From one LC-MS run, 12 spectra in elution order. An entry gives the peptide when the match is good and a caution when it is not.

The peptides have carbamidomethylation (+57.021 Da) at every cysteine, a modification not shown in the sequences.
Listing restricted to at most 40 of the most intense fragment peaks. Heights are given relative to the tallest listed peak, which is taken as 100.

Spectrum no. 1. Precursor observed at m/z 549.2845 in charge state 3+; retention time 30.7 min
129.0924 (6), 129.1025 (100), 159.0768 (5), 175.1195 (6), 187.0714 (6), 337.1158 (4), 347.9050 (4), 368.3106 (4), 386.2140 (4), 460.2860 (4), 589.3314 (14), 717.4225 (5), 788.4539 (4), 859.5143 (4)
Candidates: {"LKDADEDAAKEIATR": 0.90}
Error: -0.1 ppm
Residues the ladder does not order: L1-D7, I12-T14
Ion assignments: y1 at 175.1195 | y4 at 460.2860 | y5 at 589.3314 | y6 at 717.4225 | y7 at 788.4539 | y8 at 859.5143 | y7-NH3++ at 386.2140

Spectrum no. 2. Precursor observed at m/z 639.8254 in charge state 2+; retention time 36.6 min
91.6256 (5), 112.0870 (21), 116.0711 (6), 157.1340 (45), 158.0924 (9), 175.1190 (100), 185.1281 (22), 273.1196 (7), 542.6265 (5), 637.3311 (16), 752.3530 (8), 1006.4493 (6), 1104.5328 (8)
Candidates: {"ALADRDYALDR": 0.90}
Error: -0.1 ppm
Residues the ladder does not order: A1-L2, A3-R5, Y7-D10
Ion assignments: y1 at 175.1190 | y5 at 637.3311 | y6 at 752.3530 | b2 at 185.1281 | b10 at 1104.5328 | y1-NH3 at 158.0924 | y2-NH3 at 273.1196 | a2 at 157.1340 | imm R-NH3 at 112.0870

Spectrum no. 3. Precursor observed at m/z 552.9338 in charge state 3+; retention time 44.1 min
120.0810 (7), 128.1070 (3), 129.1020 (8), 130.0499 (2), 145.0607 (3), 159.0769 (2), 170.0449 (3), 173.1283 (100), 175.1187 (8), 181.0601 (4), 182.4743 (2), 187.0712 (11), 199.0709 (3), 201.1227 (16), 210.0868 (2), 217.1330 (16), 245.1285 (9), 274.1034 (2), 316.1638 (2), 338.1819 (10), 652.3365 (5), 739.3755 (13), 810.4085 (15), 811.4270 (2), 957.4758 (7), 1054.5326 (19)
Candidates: {"SLESGEPFASGKEYR": 0.99}
Error: +0.3 ppm
Residues the ladder does not order: S1-L2, E3-E6, G11-E13
Ion assignments: y1 at 175.1187 | y2 at 338.1819 | y5 at 652.3365 | y6 at 739.3755 | y7 at 810.4085 | y8 at 957.4758 | y9 at 1054.5326 | b2 at 201.1227 | a2 at 173.1283 | int(SG) at 145.0607 | int(AS) at 159.0769 | int(GE) at 187.0712 | int(PF-CO) at 217.1330 | int(PF) at 245.1285 | int(ESG) at 274.1034 | int(PFA) at 316.1638 | imm F at 120.0810

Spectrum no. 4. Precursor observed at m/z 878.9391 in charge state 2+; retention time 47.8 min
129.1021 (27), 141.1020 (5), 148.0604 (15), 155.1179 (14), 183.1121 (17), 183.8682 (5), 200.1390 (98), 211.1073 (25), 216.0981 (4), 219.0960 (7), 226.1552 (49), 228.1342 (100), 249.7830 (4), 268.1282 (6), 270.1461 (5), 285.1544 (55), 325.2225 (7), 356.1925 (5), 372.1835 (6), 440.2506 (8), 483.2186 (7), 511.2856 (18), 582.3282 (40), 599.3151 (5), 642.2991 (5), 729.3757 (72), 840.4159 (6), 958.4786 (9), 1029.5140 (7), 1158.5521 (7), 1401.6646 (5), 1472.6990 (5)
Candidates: {"NLGASGVEATQPKVDAAE": 0.99}
Error: -0.1 ppm
Residues the ladder does not order: N1-L2, S5-V7, T10-Q11, P12-A16
Ion assignments: y1 at 148.0604 | y2 at 219.0960 | y7 at 729.3757 | y9 at 958.4786 | y10 at 1029.5140 | y11 at 1158.5521 | y14 at 1401.6646 | y15 at 1472.6990 | b2 at 228.1342 | b3 at 285.1544 | b4 at 356.1925 | b7 at 599.3151 | y8-NH3 at 840.4159 | b2-NH3 at 211.1073 | b3-NH3 at 268.1282 | b6-NH3 at 483.2186 | a2 at 200.1390 | int(GAS) at 216.0981 | int(PK) at 226.1552 | int(PKV) at 325.2225 | int(PKVD) at 440.2506 | int(PKVDA) at 511.2856

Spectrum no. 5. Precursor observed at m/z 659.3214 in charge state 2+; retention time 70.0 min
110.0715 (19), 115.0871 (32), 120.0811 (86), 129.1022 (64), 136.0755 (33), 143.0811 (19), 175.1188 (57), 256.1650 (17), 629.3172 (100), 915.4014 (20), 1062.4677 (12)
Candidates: {"AAIFGNDPNWGR": 0.90}
Error: +1.6 ppm
Residues the ladder does not order: G5-D7, P8-G11
Ion assignments: y1 at 175.1188 | y5 at 629.3172 | y8 at 915.4014 | y9 at 1062.4677 | b2 at 143.0811 | b3 at 256.1650 | a2 at 115.0871 | imm F at 120.0811

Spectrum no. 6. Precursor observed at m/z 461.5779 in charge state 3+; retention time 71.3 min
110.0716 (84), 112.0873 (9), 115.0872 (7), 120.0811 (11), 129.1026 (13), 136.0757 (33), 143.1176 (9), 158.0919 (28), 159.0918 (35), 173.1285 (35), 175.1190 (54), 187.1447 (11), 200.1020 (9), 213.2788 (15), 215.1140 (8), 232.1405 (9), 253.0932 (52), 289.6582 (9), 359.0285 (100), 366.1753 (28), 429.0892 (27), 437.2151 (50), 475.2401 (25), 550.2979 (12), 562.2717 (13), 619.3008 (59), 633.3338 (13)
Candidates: {"HDIALTLGSGWGR": 0.99}
Error: +1.2 ppm
Residues the ladder does not order: H1-D2, T6-L7, G10-W11
Ion assignments: y1 at 175.1190 | y2 at 232.1405 | y4 at 475.2401 | y5 at 562.2717 | y6 at 619.3008 | b2 at 253.0932 | b3 at 366.1753 | b4 at 437.2151 | b5 at 550.2979 | y1-NH3 at 158.0919 | y2-NH3 at 215.1140 | b6-H2O at 633.3338 | imm H at 110.0716 | imm R-NH3 at 112.0873 | imm W at 159.0918

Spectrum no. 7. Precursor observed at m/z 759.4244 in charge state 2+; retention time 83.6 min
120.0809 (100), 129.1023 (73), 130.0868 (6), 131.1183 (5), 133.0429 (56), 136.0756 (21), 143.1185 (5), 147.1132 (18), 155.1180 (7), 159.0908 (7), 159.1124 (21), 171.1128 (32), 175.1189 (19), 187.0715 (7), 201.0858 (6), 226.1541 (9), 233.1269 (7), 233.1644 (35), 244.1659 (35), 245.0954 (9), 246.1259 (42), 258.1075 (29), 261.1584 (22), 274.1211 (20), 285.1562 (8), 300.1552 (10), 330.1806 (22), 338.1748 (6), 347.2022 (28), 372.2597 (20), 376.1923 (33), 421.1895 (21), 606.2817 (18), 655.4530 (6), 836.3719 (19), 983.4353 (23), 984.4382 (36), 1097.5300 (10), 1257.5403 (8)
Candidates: {"IGEAMDFVLAVKPK": 0.90}
Error: +1.3 ppm
Residues the ladder does not order: I1-G2, A4-V8, L9-V11
Ion assignments: y1 at 147.1132 | y2 at 244.1659 | y3 at 372.2597 | y6 at 655.4530 | b2 at 171.1128 | b3 at 300.1552 | y1-H2O at 129.1023 | y1-NH3 at 130.0868 | y2-H2O at 226.1541 | a2 at 143.1185 | int(GEA) at 258.1075 | imm F at 120.0809
Further peaks fit a co-eluting peptide: FLCIFTESGDTAR, 2+, precursor 758.86. Ions: y1 at 175.1189 | b2 at 261.1584 | y3 at 347.2022 | b3 at 421.1895 | y6 at 606.2817 | y8 at 836.3719

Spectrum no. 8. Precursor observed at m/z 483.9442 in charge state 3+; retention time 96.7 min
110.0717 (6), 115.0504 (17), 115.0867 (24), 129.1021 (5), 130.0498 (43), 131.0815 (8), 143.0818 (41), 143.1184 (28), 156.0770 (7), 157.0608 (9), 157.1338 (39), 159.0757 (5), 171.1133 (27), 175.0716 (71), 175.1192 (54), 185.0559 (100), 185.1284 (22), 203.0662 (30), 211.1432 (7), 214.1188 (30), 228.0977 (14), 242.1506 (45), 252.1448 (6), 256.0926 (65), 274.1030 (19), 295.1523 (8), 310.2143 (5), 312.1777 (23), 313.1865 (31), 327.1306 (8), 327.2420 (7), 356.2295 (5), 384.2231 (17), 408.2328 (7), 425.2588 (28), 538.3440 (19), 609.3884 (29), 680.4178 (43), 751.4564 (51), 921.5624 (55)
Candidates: {"DSAAAIGLAAAILHR": 0.99}
Error: +0.6 ppm
Residues the ladder does not order: D1-S2, A4-I6, G7-L8
Ion assignments: y1 at 175.1192 | y2 at 312.1777 | y3 at 425.2588 | y4 at 538.3440 | y5 at 609.3884 | y6 at 680.4178 | y7 at 751.4564 | y9 at 921.5624 | b2 at 203.0662 | b3 at 274.1030 | y2-NH3 at 295.1523 | y3-NH3 at 408.2328 | b2-H2O at 185.0559 | b3-H2O at 256.0926 | b4-H2O at 327.1306 | a2 at 175.0716 | int(AA-CO) at 115.0867 | int(SA-CO) at 131.0815 | int(AA) at 143.0818 | int(IG-CO) at 143.1184 | int(AI-CO) at 157.1338 | int(SA) at 159.0757 | int(IG) at 171.1133 | int(AI) at 185.1284 | int(AAA) at 214.1188 | int(AIG) at 242.1506 | int(AAIG) at 313.1865 | imm H at 110.0717

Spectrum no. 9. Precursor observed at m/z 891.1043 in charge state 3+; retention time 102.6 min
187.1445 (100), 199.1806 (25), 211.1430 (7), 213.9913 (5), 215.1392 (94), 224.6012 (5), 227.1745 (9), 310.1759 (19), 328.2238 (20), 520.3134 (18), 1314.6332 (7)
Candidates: {"TLIIADEDSYVHYIEGCTAPIYK": 0.60}
Ion assignments: y2 at 310.1759 | y4 at 520.3134 | y11 at 1314.6332 | b2 at 215.1392 | b3 at 328.2238 | a2 at 187.1445 | int(LI-CO) at 199.1806 | int(PI) at 211.1430 | int(LI) at 227.1745

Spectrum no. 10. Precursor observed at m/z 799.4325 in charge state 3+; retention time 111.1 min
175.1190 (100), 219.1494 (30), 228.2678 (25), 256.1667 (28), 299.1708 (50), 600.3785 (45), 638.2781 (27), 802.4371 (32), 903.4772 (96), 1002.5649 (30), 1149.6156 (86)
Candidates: {"VVGAAPAPDGAELVFVTSDAQLLR": 0.90}
Error: +0.4 ppm
Residues the ladder does not order: V1-G3, A4-V14, S18-D19, A20-L23
Ion assignments: y1 at 175.1190 | y5 at 600.3785 | y7 at 802.4371 | y8 at 903.4772 | y9 at 1002.5649 | y10 at 1149.6156 | b3 at 256.1667 | int(VGAA) at 299.1708

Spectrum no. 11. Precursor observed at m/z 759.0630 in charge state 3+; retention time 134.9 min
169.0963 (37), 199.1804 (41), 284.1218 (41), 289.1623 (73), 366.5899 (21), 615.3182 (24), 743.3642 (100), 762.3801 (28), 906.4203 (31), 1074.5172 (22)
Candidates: {"LIPADFIAFVNPAYPLEDGGR": 0.60}
Ion assignments: y3 at 289.1623 | y7 at 743.3642 | y8 at 906.4203 | y10 at 1074.5172 | a2 at 199.1804 | int(PA) at 169.0963 | int(PAD) at 284.1218 | int(PADFIA) at 615.3182

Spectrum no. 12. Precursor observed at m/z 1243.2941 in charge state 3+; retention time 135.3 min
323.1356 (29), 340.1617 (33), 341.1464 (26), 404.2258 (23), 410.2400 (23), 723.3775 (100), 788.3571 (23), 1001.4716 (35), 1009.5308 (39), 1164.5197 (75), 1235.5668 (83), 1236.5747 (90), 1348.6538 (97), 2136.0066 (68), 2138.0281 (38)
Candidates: {"QQTIPALQDGSINLIPEYNGNLLAYYDTAFTQR": 0.60}
Ion assignments: y3 at 404.2258 | y6 at 723.3775 | y8 at 1001.4716 | y9 at 1164.5197 | y10 at 1235.5668 | y11 at 1348.6538 | y18 at 2136.0066 | b3-H2O at 340.1617 | b3-NH3 at 341.1464 | int(PALQ) at 410.2400 | y10 iso1 at 1236.5747

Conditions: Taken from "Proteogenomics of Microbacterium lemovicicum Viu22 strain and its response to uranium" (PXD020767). The sample comes from Microbacterium sp. LEw-1055. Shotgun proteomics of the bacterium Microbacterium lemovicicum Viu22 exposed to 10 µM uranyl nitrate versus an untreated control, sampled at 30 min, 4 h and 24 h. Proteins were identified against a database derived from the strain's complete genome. Recorded for this sample: strain: Viu22. Cleaved with trypsin. The mass spectrometer used for acquisition was Q Exactive HF.